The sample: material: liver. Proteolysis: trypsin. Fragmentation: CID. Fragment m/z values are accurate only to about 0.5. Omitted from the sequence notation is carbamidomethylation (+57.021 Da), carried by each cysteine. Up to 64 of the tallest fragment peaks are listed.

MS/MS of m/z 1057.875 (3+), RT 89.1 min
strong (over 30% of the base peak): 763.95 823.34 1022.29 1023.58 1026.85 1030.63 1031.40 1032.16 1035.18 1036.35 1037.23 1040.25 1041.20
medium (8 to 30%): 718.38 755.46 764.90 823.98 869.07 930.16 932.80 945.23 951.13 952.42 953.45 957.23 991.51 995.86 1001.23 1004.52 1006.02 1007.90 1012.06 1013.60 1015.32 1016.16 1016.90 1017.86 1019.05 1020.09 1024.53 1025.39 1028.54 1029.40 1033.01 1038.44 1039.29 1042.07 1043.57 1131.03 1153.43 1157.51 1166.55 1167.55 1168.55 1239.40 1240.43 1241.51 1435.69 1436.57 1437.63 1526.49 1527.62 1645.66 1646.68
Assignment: not identified